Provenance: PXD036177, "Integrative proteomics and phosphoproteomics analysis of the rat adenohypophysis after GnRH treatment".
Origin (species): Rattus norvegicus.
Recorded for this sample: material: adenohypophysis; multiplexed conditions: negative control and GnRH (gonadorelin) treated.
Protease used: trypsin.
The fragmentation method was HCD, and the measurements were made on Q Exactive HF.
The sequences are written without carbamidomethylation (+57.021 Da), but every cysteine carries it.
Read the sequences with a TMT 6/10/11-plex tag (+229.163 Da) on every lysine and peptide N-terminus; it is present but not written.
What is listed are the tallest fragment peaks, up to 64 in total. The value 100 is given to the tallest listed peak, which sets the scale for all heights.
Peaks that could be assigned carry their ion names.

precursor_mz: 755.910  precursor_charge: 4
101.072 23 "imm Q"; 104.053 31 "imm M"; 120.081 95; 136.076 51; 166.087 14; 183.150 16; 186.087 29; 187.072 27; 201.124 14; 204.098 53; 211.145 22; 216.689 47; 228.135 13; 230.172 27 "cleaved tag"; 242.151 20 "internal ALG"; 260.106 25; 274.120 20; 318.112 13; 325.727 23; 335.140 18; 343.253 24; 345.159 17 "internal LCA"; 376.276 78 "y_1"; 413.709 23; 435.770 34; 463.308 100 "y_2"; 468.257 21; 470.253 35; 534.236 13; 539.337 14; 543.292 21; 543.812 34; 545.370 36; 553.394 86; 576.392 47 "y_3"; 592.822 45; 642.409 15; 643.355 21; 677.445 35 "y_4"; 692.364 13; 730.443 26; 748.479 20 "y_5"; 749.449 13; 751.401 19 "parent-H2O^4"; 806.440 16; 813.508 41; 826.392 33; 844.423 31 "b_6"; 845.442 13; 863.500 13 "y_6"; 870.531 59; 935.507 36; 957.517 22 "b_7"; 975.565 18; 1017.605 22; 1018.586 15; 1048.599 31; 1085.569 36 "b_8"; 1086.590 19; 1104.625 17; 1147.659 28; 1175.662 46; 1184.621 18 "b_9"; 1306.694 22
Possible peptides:
- EPTAESLQVLCALGLAM[+15.9949]QDATLSK (fairly high)
Modified residues: oxidation on M17 | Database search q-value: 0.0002 | Protein match: SKI3 subunit of superkiller complex (Skic3, D3ZL50) | Protein's organism: Rattus norvegicus | Residues whose order the peaks leave open: E1-S6, L10-Q18